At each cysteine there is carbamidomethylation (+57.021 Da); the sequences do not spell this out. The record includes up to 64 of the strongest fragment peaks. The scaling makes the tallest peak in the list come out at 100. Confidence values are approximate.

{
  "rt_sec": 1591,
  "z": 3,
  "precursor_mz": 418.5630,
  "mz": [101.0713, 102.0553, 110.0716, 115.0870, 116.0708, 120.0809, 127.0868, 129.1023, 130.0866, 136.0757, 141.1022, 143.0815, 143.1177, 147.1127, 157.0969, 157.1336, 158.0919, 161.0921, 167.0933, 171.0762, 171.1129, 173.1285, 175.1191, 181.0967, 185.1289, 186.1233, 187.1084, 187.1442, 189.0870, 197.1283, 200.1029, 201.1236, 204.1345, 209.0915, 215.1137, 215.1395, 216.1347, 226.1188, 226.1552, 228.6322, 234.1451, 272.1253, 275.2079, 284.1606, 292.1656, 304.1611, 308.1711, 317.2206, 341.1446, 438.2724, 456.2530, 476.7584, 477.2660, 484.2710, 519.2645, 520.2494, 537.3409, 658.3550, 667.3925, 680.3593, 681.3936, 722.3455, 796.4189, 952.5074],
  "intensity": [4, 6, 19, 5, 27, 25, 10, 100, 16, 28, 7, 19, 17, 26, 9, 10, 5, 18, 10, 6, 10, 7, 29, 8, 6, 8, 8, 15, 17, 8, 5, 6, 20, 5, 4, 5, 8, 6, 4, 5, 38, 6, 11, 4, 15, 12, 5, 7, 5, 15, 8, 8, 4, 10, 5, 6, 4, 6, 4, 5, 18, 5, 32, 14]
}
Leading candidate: STIGVDGSVYKK [0.99]
Modified residues: none; Molecular formula: C55H92N14O19; Theoretical neutral mass: 1252.6663 Da; Precursor error: +0.7 ppm; Explained intensity: 41%; Backbone bonds with an ion: 8 of 11; From protein: Hexokinase-2 (HK2, A2PYL6); Protein positions: 408-419; Protein's organism: Equus caballus; Precursor neutral mass: 1252.667 Da; Residues whose order the peaks leave open: S1-T2, G4-V5, G7-S8
Peak assignments:
y1-H2O+ 129.1023
y1-NH3+ 130.0866
imm(Y) 136.0757
y1+ 147.1127
a2+ 161.0921
b2-H2O+ 171.0762
b2+ 189.0870
internal GVD 272.1253
y2+ 275.2079
b3-H2O+ 284.1606
y3+ 438.2724
y9++ 476.7584
y4+ 537.3409
y6+ 681.3936
y7+ 796.4189
y9+ 952.5074

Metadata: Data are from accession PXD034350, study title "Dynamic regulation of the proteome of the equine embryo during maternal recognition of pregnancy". Sample origin: Equus caballus. The sample: material: embryo (conceptus). enzyme=trypsin. The mass spectrometer used was Q Exactive HF, with HCD as the fragmentation method.